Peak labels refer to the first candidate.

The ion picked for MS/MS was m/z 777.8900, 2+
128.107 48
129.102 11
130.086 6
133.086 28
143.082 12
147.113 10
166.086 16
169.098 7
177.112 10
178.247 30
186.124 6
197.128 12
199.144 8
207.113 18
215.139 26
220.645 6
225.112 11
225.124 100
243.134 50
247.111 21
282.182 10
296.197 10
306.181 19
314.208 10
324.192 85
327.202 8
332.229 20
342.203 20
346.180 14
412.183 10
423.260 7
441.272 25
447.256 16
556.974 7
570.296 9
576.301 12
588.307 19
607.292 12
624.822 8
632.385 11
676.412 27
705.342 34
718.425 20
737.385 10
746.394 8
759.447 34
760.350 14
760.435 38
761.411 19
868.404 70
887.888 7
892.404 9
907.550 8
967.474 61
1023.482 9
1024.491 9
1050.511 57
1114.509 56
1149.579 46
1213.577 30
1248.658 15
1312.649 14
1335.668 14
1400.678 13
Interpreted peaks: y1-18 (129.102); y1-17 (130.086); y1 (147.113); int GK (186.124); int VV (199.144); a2 (215.139); b2-18 (225.124); b2 (243.134); int VM[Oxidation] (247.111); a3 (314.208); b3-18 (324.192); y3 (332.229); b3 (342.203); int VVM[Oxidation] (346.180); b4-18 (423.260); b4 (441.272); y4 (447.256); b5-18 (570.296); y5 (576.301); b5 (588.307); y10^2 (607.292); y6 (705.342); y7 (868.404); y8 (967.474); y9-64 (1050.511); y9 (1114.509); y10-64 (1149.579); y10 (1213.577); y11 (1312.649)
Peptide matches:
* [Formyl]-LTVVM[Oxidation]VYEEDGKK, probability 45%
* LT[Formyl]VVM[Oxidation]VYEEDGKK, probability 40%
Observed mass: 1553.765 Da

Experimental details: Sample species: Prevotella intermedia ATCC 25611 = DSM 20706. Conditions of this sample: strain: ATCC 25611. Proteolysis: trypsin. Spectra from Orbitrap Fusion Lumos.